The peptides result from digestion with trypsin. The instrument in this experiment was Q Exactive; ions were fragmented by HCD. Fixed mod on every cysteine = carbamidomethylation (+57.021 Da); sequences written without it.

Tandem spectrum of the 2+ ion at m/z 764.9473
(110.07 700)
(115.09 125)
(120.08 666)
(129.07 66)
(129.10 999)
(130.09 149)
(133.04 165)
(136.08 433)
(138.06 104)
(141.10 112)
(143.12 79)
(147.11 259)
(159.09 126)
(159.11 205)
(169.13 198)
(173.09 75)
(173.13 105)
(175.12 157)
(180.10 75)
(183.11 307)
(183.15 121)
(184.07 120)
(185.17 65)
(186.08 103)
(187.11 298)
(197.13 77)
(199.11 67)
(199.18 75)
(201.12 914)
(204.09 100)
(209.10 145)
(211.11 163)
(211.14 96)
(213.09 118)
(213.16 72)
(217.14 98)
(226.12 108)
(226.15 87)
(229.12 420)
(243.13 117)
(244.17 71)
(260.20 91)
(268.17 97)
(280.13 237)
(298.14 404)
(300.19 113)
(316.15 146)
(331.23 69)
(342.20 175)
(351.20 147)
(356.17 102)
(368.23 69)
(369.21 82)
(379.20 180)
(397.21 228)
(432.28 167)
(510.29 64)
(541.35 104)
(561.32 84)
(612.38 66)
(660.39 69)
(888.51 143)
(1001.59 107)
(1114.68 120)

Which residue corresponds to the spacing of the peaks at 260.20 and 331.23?
Observed 71.03, residue mass 71.04, matched to alanine (A).

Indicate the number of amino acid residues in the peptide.
The peptide is 14 residues long.

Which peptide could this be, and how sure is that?
EVSVLLDLVETALK
ID confidence: 0.99

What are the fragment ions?
y1 (147.11), y2 (260.20), y3 (331.23), y4 (432.28), y5 (561.32), y6 (660.39), y8 (888.51), y9 (1001.59), y10 (1114.68), b2 (229.12), b3 (316.15), y1-H2O (129.10), y1-NH3 (130.09), b2-H2O (211.11), b3-H2O (298.14), b4-H2O (397.21), b5-H2O (510.29), a2 (201.12), internal SVL (300.19), internal LLD (342.20)